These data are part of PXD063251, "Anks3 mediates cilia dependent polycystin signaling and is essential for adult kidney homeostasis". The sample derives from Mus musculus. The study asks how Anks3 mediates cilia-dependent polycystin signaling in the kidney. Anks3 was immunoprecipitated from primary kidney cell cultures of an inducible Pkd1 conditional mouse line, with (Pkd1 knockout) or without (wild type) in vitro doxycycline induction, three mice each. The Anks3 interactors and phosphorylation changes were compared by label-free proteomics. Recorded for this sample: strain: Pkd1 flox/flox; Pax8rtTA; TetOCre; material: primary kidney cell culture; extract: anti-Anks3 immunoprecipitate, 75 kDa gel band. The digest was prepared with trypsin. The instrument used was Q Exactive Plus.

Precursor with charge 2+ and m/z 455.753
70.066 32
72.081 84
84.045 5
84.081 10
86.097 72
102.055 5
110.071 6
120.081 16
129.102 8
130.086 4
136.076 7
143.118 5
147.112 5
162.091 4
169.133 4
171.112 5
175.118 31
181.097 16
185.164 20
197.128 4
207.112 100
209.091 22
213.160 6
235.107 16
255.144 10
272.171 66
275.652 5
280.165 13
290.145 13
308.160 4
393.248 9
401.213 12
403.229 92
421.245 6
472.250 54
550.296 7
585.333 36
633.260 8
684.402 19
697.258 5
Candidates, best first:
1) EPVLAEPR (prob. 99%)
Modified residues: none; Chemical formula: C40H67N11O13; Theoretical neutral mass: 909.4920 Da; Intensity explained: 58%; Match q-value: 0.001; Protein match: MICAL-like protein 2 (Micall2, Q3TN34); Taxon: Mus musculus; Neutral mass: 909.491 Da; Residues whose order the peaks leave open: E1-P2
Peaks accounted for: y1 at 175.12, y2 at 272.17, y3 at 401.21, y4 at 472.25, y5 at 585.33, y6 at 684.40, y2-NH3 at 255.14, b2-H2O at 209.09, b3-H2O at 308.16, b4-H2O at 421.25, a1 at 102.06, PV-CO internal at 169.13, VL-CO internal at 185.16, PV internal at 197.13, VL internal at 213.16, immonium P at 70.07, immonium V at 72.08, immonium E-H2O at 84.05, immonium L/I at 86.10